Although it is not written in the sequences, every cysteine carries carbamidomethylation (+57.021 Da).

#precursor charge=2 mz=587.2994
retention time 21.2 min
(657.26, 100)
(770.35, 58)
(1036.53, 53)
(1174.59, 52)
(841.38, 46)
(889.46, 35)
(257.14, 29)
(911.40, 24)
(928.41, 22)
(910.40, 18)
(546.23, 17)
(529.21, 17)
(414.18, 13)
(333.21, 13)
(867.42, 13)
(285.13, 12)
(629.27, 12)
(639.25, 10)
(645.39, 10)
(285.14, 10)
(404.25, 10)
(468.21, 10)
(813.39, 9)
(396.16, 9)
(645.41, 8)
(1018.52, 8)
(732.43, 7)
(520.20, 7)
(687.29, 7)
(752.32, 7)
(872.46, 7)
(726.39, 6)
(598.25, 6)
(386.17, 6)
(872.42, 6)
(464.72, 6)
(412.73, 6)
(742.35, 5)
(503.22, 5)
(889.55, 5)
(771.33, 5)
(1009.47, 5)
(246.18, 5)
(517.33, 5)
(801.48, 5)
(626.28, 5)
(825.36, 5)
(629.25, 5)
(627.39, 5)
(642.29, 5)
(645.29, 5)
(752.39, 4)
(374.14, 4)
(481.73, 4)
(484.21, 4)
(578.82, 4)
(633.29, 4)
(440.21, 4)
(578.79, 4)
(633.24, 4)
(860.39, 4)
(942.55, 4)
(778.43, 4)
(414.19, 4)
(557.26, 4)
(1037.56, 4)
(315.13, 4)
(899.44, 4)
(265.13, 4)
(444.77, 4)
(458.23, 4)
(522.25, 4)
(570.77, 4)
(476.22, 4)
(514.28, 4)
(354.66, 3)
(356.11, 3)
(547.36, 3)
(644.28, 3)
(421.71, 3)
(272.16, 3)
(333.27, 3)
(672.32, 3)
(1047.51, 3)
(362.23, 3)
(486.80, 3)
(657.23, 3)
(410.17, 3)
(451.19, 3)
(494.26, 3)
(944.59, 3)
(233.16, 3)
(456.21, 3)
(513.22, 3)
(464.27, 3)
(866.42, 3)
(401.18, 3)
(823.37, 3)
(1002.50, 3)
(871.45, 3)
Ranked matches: {"HFEDQLASVK": 0.99}
Modifications: none
Calculated mass: 1172.5826 Da
Explained intensity: 59%
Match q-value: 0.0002
Source protein: Isocitrate lyase (aceA, P0A9G6)
Stretches of unproven order: V9-K10
Peak assignments:
246.18 → y2
333.21 → y3
404.25 → y4
517.33 → y5
645.39 → y6
889.46 → y8
1036.53 → y9
285.13 → b2
414.18 → b3
529.21 → b4
657.26 → b5
770.35 → b6
841.38 → b7
928.41 → b8
464.72 → b8²⁺
627.39 → y6-H2O
871.45 → y8-H2O
1018.52 → y9-H2O
396.16 → b3-H2O
639.25 → b5-H2O
752.32 → b6-H2O
823.37 → b7-H2O
910.40 → b8-H2O
911.40 → b8-NH3
456.21 → b8-NH3²⁺
1009.47 → b9-H2O
257.14 → a2
742.35 → a6
813.39 → a7
578.79 → prec-NH3²⁺
272.16 → internal-LAS

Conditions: The study covers Saccharomyces cerevisiae and Escherichia coli str. K-12 substr. W3110. The sample: extract: newly synthesised protein eluate (amino acid-blocked streptavidin beads). Protease: trypsin. Acquisition was done on Bruker Daltonics timsTOF series.